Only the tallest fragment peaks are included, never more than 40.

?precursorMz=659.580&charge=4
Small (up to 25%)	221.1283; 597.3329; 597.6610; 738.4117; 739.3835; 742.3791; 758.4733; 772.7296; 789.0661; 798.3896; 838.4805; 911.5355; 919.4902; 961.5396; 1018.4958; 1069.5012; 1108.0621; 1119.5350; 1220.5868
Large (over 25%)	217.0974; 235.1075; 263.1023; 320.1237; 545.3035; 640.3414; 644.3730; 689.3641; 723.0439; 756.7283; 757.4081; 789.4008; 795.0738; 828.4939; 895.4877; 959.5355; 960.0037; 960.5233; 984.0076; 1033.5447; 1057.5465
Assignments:
545.3035  y4
644.3730  y5 +V
828.4939  y7 +AL
959.5355  y8 +M
919.4902  y16++
984.0076  y17++ +E
1057.5465  y18++ +F
1108.0621  y19++ +T
772.7296  y20+++ +T
320.1237  b2 +(+57.02)-FD
Best candidate: (+57.02)-FDTTFESARPTQTHMALVQLER
Estimated probability: 0.30
Alternatives: FD(+57.02)TTFESARPTQTHMALVQLER [0.10]
Too few site-determining ions to place the modification firmly.

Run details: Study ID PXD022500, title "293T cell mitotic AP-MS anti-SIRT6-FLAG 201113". The biological material was derived from Homo sapiens. Recorded for this sample: strain: HEK293T; material: cells; treatment: paclitaxel (mitotic arrest); time: mitosis; medium: DMEM with 10% fetal bovine serum; extract: anti-FLAG immunoprecipitation, in-gel digest. Digested with trypsin. MS instrument: Q Exactive HF | fragmentation: HCD.